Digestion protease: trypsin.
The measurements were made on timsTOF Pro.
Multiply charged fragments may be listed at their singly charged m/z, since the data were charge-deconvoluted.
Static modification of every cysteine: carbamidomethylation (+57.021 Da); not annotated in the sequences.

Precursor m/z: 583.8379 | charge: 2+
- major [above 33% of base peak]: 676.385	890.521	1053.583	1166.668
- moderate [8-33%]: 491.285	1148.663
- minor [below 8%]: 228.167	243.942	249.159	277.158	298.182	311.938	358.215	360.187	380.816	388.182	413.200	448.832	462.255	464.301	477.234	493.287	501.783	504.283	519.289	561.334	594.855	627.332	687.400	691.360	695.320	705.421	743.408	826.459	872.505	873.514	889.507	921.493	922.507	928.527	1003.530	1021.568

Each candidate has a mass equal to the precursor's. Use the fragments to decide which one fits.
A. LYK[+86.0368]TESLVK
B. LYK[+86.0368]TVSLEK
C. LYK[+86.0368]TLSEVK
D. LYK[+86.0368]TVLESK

Answer: C
The counts of b and y ions that match are 6 for A, 5 for B, 8 for C and 5 for D.

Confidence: probable, 90%
Matched peaks:
ion	m/z
prec	1166.668
y7	890.521
y6	676.385
y8	1053.583
b3	491.285
a2	249.159
y4	462.255
b5	705.421
b2	277.158
b5-H2O	687.400
y7-H2O	872.505
b7	921.493
b8-H2O++	501.783
b8-NH3	1003.530